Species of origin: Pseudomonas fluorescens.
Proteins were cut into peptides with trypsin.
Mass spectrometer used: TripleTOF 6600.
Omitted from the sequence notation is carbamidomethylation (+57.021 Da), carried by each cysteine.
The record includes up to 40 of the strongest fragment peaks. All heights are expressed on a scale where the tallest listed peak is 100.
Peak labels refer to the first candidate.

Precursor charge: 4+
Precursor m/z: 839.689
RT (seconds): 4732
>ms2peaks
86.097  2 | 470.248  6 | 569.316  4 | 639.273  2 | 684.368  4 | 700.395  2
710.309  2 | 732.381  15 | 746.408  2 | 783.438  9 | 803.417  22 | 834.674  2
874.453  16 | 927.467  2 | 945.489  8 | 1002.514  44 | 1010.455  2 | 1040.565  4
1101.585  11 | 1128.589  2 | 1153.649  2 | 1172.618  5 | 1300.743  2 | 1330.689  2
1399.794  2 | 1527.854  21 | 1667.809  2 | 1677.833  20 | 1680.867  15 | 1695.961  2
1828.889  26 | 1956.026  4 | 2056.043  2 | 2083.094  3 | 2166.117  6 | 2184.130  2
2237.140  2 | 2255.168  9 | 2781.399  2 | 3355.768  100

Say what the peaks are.
y(4) 470.25
y(5) +V 569.32
y(6) +Y 732.38
y(7) +A 803.42
y(8) +A 874.45
y(9) +A 945.49
y(10) +G 1002.51
y(11) +V 1101.59
y(12) +A 1172.62
y(14) +GT 1330.69
y(20) 1828.89
y(22) +VQ 2056.04
b(6) 684.37
b(7) +V 783.44
b(9) +KE 1040.57
b(10) +L 1153.65
b(12) +FV 1399.79
b(12)^2 700.40
b(13) +Q 1527.85
b(15) +PA 1695.96
b(20) 2083.09
b(21) +T 2184.13
b(22) +A 2255.17
b(21)-H2O 2166.12
b(22)-H2O 2237.14
immonium L/I 86.10

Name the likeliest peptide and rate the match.
IIARDDVKELFVQPASGDAGTAVGAAAYVSHAR
ID confidence: 0.99

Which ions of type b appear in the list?
b6, b7, b9, b10, b12, b13, b15, b20, b21 and b22.

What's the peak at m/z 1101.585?
Ion: y(11). m/z: 1101.585. Corresponds to the last 11 residues (VGAAAYVSHAR), charge 1+.

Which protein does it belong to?
Carbamoyltransferase (U0037_02380, A0ACD4XU88), residues 329 to 361; the same sequence is also encoded elsewhere (other genes: 16).

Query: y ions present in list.
y4, y5, y6, y7, y8, y9, y10, y11, y12, y14, y20 and y22.